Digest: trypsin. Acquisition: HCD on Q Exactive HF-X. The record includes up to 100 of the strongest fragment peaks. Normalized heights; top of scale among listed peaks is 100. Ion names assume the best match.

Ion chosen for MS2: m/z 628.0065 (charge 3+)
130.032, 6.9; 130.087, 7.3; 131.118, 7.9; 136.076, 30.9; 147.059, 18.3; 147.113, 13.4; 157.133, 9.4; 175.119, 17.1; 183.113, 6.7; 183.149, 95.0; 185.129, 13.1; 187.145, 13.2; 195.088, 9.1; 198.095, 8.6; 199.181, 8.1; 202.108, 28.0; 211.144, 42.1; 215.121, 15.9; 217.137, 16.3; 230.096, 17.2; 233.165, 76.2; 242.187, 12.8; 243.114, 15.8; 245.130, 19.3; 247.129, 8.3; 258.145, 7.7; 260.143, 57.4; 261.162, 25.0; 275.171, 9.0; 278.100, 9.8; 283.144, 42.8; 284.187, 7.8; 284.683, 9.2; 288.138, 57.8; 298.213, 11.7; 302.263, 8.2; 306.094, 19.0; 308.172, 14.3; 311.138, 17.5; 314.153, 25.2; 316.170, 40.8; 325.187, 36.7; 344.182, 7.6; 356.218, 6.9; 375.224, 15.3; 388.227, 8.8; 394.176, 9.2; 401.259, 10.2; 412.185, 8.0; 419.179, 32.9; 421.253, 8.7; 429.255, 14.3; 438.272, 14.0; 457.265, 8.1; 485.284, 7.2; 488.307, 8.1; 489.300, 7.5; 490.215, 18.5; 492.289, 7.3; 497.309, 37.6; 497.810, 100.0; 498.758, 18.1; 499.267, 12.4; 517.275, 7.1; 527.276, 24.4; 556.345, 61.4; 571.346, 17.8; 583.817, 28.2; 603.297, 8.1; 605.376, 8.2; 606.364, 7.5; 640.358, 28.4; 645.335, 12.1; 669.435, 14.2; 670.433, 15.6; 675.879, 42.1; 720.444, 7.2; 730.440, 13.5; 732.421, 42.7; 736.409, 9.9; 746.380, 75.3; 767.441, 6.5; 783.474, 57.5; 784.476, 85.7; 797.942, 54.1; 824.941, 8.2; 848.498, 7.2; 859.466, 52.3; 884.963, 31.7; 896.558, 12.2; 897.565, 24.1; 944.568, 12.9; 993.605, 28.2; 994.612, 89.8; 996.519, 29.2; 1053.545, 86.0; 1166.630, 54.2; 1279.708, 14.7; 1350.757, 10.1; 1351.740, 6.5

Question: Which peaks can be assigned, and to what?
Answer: 175.119 y1; 388.227 y3; 517.275 y4; 645.335 y5; 746.380 y6; 859.466 y7; 996.519 y8; 1053.545 y9; 527.276 y9++; 1166.630 y10; 583.817 y10++; 1279.708 y11; 640.358 y11++; 1350.757 y12; 675.879 y12++; 732.421 y13++; 797.942 y14++; 884.963 y15++; 288.138 b2; 419.179 b3; 603.297 b5; 499.267 y4-H2O; 260.143 a2; 298.213 internal-LAI; 308.172 internal-LGH; 316.170 internal-MLA; 421.253 internal-ILGH; 429.255 internal-MLAI; 490.215 internal-C[Propionamide]MLA

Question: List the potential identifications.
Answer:
#1 IC[Propionamide]MLAILGHITQENVR - 0.90

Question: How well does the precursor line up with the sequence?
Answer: With a calculated m/z of 628.0061, the error comes to +0.6 ppm.

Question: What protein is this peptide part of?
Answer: Chlorophyll binding protein (LHC, D7FKU4), residues 83 to 98.

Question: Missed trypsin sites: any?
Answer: Zero.

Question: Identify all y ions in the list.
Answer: y1, y3, y4, y5, y6, y7, y8, y9, y10, y11, y12, y13, y14 and y15.